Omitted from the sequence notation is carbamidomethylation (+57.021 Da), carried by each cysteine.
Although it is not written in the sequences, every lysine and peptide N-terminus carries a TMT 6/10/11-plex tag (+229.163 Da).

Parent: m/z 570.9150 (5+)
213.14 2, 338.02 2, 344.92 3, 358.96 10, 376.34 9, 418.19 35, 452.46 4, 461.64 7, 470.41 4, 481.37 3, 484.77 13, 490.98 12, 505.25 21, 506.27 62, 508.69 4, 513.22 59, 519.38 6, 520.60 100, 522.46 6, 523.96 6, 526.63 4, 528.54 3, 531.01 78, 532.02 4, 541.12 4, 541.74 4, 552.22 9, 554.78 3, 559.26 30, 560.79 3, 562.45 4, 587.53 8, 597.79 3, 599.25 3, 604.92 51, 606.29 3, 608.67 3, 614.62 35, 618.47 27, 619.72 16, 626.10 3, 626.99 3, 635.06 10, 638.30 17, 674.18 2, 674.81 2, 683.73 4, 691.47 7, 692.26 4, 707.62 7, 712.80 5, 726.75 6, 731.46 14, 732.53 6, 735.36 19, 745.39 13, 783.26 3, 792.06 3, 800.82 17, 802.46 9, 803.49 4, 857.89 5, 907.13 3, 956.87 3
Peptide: KEWHPDMSLEEAHALLEK (0.99)
Modifications: only the fixed ones
Molecular formula: C120[13C]12H207N28[15N]3O36S
Mass error: +1.1 ppm
Explained intensity: 53%
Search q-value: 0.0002
Species: Paratrimastix pyriformis
Neutral mass: 2849.539 Da
Order not fixed by the main ion series: W3-H4, P5-D6, M7-S8
Ion assignments: 358.96: b(2)++, 376.34: y(1), 505.25: y(2), 506.27: y(7)++, 520.60: b(4)++, 587.53: b(1), 604.92: y(14)+++, 614.62: b(11)+++, 618.47: y(3), 635.06: y(9)++, 638.30: b(12)+++, 691.47: y(10)++, 731.46: y(4), 732.53: y(4) iso1, 735.36: b(8)++ or y(11)++, 745.39: b(15)+++, 800.82: y(12)++, 802.46: y(5), 803.49: y(5) iso1

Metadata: Species sampled: Paratrimastix pyriformis. Recorded for this sample: material: cells; tmt channels: differential centrifugation subcellular fractions (LOPIT). Protease used: trypsin. Fragmentation was carried out by CID, with Orbitrap Fusion as the instrument. Expect fragment mass errors of up to 0.5 m/z.